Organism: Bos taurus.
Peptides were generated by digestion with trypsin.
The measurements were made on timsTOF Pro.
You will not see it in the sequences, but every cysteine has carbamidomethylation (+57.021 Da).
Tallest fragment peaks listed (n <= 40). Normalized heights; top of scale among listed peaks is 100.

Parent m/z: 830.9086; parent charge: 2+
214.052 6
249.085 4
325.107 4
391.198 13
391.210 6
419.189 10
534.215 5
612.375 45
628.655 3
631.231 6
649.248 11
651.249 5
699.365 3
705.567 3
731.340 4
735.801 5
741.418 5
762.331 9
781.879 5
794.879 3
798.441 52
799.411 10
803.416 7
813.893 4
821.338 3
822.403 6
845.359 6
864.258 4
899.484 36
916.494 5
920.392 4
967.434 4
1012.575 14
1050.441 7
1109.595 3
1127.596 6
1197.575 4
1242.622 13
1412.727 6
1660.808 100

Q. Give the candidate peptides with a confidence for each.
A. TM(+15.99)GIDDLTGEPLVQR - 0.99

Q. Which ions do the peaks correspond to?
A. 1660.81 is parent | 798.44 is y7 | 612.38 is y5 | 899.48 is y8 | 1012.58 is y9 | 391.20 is a4 | 1242.62 is y11 | 649.25 is b6 | 419.19 is b4 | 762.33 is b7 | 631.23 is b6-H2O | 1412.73 is y13 | 391.21 is y7-NH3++ | 1127.60 is y10 | 845.36 is b8-H2O | 822.40 is parent-NH3++ | 741.42 is y6 | 534.22 is b5 | 249.09 is b2 | 920.39 is b9 | 1109.60 is y10-H2O

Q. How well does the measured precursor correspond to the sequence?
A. With a calculated m/z of 830.9142, the error comes to -6.7 ppm.

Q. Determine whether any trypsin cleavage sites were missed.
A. Missed sites: 0.